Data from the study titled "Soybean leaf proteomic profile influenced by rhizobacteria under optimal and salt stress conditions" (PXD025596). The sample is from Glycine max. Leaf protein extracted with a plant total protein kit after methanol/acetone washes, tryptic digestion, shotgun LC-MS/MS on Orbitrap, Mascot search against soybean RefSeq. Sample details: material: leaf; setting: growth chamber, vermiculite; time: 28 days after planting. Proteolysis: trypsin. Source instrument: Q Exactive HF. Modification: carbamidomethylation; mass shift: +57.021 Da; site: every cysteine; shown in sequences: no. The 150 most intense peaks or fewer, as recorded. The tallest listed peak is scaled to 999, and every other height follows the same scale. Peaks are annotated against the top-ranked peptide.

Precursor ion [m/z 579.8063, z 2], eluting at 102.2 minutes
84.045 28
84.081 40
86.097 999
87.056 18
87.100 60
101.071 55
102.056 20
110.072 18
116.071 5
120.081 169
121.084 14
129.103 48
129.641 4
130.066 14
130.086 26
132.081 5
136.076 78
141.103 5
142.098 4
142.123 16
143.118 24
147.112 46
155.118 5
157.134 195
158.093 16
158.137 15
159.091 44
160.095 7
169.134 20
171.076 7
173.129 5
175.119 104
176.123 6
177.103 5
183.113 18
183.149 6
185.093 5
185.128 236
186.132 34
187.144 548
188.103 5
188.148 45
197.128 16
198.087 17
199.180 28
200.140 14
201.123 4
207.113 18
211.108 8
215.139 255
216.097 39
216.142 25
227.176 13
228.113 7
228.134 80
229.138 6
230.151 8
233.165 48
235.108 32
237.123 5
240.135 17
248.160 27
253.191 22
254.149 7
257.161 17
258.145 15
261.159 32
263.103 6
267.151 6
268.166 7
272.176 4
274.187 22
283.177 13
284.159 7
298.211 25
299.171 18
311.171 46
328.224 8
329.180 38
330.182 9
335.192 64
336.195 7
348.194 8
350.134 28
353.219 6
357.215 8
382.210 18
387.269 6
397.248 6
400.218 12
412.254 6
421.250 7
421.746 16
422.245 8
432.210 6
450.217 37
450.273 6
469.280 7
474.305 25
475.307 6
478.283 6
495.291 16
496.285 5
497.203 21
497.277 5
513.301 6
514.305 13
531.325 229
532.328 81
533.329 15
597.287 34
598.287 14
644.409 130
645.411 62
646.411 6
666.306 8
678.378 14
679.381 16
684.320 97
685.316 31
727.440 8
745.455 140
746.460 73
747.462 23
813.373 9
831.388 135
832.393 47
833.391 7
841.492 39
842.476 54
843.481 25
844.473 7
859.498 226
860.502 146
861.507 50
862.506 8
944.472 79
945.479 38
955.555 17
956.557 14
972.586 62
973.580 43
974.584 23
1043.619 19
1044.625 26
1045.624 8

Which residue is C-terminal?
Residue: lysine (K).

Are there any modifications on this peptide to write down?
No, nothing to report.

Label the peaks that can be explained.
mz,ion
84.081,imm K-NH3
86.097,imm L/I
87.100,imm L/I+i
120.081,imm F
121.084,imm F+i
129.103,y1-H2O
130.086,y1-NH3
147.112,y1
187.144,a2
188.148,a2+i
197.128,b2-H2O
199.180,internal LI-CO
207.113,internal FS-CO
215.139,b2
216.142,b2+i
227.176,internal LI
230.151,y2-H2O
233.165,internal IF-CO
235.108,internal FS
248.160,y2
261.159,internal IF
263.103,internal FD
328.224,b3
330.182,internal IFS-H2O
335.192,y3
336.195,y3+i
348.194,internal IFS
350.134,internal SFD
432.210,y4-H2O
450.217,y4
497.203,internal FSFD
597.287,y5
598.287,y5+i
666.306,y6-H2O
684.320,y6
813.373,y7-H2O
831.388,y7
832.393,y7+i
833.391,y7+2i
944.472,y8
945.479,y8+i

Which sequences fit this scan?
#1 TLIFSFDSTK (high)
Further peaks fit a co-eluting peptide: LAINTIGSLVR, 2+, precursor 578.86. Ions: y1 175.119, b2 185.128, y2 274.187, b3 298.211, y3 387.269, b4 412.254, y4 474.305, b5 513.301, y5 531.325, y6 644.409, y7 745.455, y8 859.498, y9 972.586, y10 1043.619